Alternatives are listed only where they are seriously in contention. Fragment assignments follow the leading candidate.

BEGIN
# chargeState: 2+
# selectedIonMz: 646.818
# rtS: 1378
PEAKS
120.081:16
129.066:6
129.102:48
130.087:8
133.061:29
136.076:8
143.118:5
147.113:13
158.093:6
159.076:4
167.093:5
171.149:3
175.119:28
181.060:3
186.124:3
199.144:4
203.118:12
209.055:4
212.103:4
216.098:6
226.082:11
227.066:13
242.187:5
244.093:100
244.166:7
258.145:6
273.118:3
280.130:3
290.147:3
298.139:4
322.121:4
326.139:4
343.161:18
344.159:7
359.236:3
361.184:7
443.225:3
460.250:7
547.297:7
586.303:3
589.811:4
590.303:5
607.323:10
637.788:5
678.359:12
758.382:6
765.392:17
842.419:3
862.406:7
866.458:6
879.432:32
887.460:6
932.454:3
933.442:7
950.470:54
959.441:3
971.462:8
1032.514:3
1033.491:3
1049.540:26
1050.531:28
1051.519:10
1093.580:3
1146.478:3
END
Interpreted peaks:
m/z 120.081: Imm-F
m/z 158.093: y1-NH3
m/z 159.076: internal SA
m/z 175.119: y1
m/z 216.098: a2
m/z 226.082: b2-H2O
m/z 227.066: b2-NH3
m/z 244.093: b2
m/z 273.118: internal ANS
m/z 326.139: b3-NH3
m/z 343.161: b3
m/z 344.159: y2-NH3
m/z 361.184: y2
m/z 443.225: y3-NH3
m/z 460.250: y3
m/z 607.323: y4
m/z 678.359: y5
m/z 765.392: y6
m/z 862.406: y7-NH3
m/z 879.432: y7
m/z 932.454: b9
m/z 933.442: y8-NH3
m/z 950.470: y8
m/z 1032.514: y9-NH3
m/z 1049.540: y9
Peptide: DQVANSAFVE[+57.0215]R
Conf.: very likely, 90%
Lower-ranked matches: none
Calculated monoisotopic mass: 1291.6157 Da
Intensity explained: 58%
Backbone bonds with an ion: 9 of 10
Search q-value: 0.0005
Observed mass: 1291.621 Da
Residues the ladder does not order: D1-Q2

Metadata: Proteins were digested with trypsin. The mass spectrometer used was Q Exactive HF, with HCD as the fragmentation method.